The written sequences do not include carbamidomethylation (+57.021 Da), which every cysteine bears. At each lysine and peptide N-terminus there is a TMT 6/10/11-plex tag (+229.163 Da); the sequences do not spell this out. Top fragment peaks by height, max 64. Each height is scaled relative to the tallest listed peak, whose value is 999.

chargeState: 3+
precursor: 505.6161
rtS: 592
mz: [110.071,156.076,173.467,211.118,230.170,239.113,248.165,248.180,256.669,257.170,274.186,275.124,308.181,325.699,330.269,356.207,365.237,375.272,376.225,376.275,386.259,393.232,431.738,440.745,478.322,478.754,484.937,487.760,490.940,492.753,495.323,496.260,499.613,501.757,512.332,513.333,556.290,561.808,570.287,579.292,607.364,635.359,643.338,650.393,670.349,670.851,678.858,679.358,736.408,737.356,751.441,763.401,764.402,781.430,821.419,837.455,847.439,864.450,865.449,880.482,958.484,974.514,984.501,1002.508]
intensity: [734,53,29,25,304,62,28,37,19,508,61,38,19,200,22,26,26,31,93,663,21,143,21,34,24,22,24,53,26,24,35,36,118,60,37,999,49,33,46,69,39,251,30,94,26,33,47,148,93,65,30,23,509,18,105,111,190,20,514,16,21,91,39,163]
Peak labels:
- 376.275: y1
- 513.333: y2
- 257.170: y2++
- 650.393: y3
- 325.699: y3++
- 751.441: y4
- 376.225: y4++
- 880.482: y5
- 440.745: y5++
- 561.808: y7++
- 393.232: b1
- 635.359: b3
- 764.402: b4
- 865.449: b5
- 1002.508: b6
- 501.757: b6++
- 570.287: b7++
- 495.323: y2-H2O
- 431.738: y5-H2O++
- 496.260: y6-H2O++
- 847.439: b5-H2O
- 984.501: b6-H2O
- 492.753: b6-H2O++
- 365.237: a1
- 478.322: a2
- 607.364: a3
- 736.408: a4
- 837.455: a5
- 974.514: a6
- 499.613: precursor-H2O+++
- 211.118: internal TH-CO
- 239.113: internal TH
- 275.124: internal HH
- 110.071: imm(H)
- 230.170: whole tag
Likeliest peptide: YLEETHHK
Estimated probability: 0.99
Modified residues: only the fixed ones | Molecular formula: C63[13C]8H109N15[15N]2O19 | Precursor error: -2.0 ppm | Matched intensity: 85% | Bonds covered: 6 of 7 | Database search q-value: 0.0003 | Source protein: Putative mitochondrion protein (CTHT_0058180, G0SCR7) | Residues: 86-93 | Protein's organism: Chaetomium thermophilum | Measured neutral mass: 1513.826 Da | Residues whose order the peaks leave open: L2-E3

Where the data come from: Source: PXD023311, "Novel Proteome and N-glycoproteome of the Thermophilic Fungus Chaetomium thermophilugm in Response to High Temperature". Organism of origin: Thermochaetoides thermophila. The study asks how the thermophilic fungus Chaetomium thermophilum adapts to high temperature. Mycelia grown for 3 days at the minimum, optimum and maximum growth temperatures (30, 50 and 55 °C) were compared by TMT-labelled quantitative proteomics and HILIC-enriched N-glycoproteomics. The sample: strain: CGMCC 3.17990; material: mycelium; medium: CCM medium; time: 3 days growth; temperature: 30, 50 and 55 °C mixed in one TMT set; fraction: 11. Proteins were proteolysed with trypsin. MS/MS on Q Exactive Plus, fragmentation by HCD.